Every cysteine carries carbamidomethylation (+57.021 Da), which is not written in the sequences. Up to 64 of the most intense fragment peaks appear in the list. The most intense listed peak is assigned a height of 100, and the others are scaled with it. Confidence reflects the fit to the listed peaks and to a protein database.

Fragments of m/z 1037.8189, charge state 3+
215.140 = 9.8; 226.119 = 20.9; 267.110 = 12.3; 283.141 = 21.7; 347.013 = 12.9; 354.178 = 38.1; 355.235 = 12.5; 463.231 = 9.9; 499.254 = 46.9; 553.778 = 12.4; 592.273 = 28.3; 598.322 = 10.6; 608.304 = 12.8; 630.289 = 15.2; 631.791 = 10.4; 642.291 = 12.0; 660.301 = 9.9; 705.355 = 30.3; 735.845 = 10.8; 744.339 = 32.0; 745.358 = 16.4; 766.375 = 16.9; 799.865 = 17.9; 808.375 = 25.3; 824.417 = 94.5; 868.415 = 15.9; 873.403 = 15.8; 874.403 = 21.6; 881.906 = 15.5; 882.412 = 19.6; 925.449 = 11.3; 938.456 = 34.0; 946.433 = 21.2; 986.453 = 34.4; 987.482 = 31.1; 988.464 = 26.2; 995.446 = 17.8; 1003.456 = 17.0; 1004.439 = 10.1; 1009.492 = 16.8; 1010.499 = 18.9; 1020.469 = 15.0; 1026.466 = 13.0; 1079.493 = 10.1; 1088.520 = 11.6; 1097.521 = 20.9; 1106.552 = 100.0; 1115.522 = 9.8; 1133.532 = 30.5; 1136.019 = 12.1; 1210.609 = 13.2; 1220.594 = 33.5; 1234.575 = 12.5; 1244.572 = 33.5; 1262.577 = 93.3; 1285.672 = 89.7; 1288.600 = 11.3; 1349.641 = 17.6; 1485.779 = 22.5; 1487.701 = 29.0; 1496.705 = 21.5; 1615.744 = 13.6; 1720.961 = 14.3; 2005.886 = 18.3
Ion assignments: [(499.254, "y4"), (598.322, "y5"), (824.417, "y7"), (938.456, "y8"), (1009.492, "y9"), (1106.552, "y10"), (553.778, "y10++"), (1220.594, "y11"), (1349.641, "y12"), (1496.705, "y13"), (925.449, "y16++"), (766.375, "b6"), (986.453, "b8"), (1133.532, "b9"), (1262.577, "b10"), (631.791, "b10++"), (1487.701, "b12"), (744.339, "b12++"), (1615.744, "b13"), (808.375, "b13++"), (881.906, "b14++"), (946.433, "b15++"), (2005.886, "b16"), (1003.456, "b16++"), (1115.522, "b9-H2O"), (1244.572, "b10-H2O"), (799.865, "b13-NH3++"), (873.403, "b14-NH3++"), (1136.019, "b19-NH3++"), (215.140, "a2"), (1234.575, "a10"), (226.119, "internal PQ"), (267.110, "internal EH"), (283.141, "internal NPA"), (354.178, "internal PQQ"), (463.231, "internal PEVH"), (592.273, "internal PEVHE"), (608.304, "internal PANPEV"), (630.289, "internal PQQFE"), (705.355, "internal PEVHEL"), (882.412, "b14++ isotope"), (1010.499, "y9 isotope")]
Peptide: ELKEEHGYFEPQQFENPANPEVHELT (prob. 99%)
Mass error: +2.9 ppm | Matched intensity: 72% | Bond coverage: 14 of 25 | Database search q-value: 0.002 | Protein match: Cysteine synthase (cysK, P63870) | Residues: 133-158 | Peptide ends: one end was not made by the enzyme | Stretches of unproven order: E1-H6, G7-Y8, P11-Q12, P20-E21, H23-T26

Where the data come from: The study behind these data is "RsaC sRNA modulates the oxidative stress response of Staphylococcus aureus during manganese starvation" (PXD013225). Origin (species): Staphylococcus aureus. The sample: material: cytoplasmic proteins; method: label-free nanoLC-MS/MS. Enzyme used for proteolysis: trypsin.